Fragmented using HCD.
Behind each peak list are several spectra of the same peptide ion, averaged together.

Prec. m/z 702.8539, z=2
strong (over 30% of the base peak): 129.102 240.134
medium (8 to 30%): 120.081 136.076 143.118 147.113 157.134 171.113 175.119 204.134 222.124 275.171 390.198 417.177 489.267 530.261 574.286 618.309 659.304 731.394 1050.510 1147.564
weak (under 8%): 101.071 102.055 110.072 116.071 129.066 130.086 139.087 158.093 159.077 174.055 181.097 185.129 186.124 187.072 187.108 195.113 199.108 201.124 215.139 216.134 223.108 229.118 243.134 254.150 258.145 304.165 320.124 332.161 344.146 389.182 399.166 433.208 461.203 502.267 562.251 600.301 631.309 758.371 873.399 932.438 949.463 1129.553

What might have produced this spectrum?
EKPTW(+31.99)LEVDAGK (prob. 99%)

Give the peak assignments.
147.113 y1 | 204.134 y2 | 275.171 y3 | 390.198 y4 | 489.267 y5 | 618.309 y6 | 731.394 y7 | 949.463 y8 | 1050.510 y9 | 1147.564 y10 | 574.286 y10(2+) | 258.145 b2 | 129.102 y1-H2O | 130.086 y1-NH3 | 186.124 y2-H2O | 187.108 y2-NH3 | 600.301 y6-H2O | 932.438 y8-NH3 | 1129.553 y10-H2O | 240.134 b2-H2O | 102.055 a1 | 101.071 int AG-CO | 129.066 int AG | 159.077 int DA-CO | 171.113 int PT-CO | 181.097 int PT-H2O | 187.072 int DA | 199.108 int PT | 201.124 int EV-CO | 215.139 int LE-CO | 229.118 int EV | 243.134 int LE | 304.165 int W(+31.99)L-CO | 320.124 int TW(+31.99) | 332.161 int W(+31.99)L | 344.146 int EVD | 399.166 int PTW(+31.99)-H2O | 417.177 int PTW(+31.99) | 433.208 int TW(+31.99)L | 461.203 int W(+31.99)LE | 530.261 int PTW(+31.99)L | 562.251 int TW(+31.99)LE | 659.304 int PTW(+31.99)LE | 758.371 int PTW(+31.99)LEV